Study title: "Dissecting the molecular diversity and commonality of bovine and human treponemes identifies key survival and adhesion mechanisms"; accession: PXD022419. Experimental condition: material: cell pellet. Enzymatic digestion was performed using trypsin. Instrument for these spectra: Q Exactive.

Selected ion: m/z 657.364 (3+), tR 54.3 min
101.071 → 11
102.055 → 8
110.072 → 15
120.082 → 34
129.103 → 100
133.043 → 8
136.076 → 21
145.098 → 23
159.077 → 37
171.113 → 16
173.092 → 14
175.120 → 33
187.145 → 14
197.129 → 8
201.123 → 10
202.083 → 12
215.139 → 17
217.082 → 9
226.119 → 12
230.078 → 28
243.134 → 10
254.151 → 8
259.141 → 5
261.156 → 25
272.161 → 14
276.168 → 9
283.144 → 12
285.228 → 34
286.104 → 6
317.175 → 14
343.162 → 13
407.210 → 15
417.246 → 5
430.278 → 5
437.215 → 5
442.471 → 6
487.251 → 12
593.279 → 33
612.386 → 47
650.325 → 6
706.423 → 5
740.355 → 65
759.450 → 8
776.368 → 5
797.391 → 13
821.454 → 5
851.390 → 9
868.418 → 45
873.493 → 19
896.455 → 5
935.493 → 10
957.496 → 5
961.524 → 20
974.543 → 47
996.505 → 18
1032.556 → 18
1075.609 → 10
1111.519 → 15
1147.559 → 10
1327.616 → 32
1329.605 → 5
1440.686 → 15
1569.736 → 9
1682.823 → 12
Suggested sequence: IDHAVNFVISTDKILER 0.90
Modified residues: none
Formula: C88H144N24O27
Share of listed intensity explained: 14%
Order not fixed by the main ion series: I1-A4, V5-N6, S10-I14, L15-E16
Peaks accounted for: 102.055 -> imm(E) | 110.072 -> imm(H) | 120.082 -> imm(F) | 175.120 -> y1 | 201.123 -> a2 | 417.246 -> y3 | 437.215 -> b4 | 650.325 -> b6 | 797.391 -> b7 | 896.455 -> b8 | 961.524 -> y8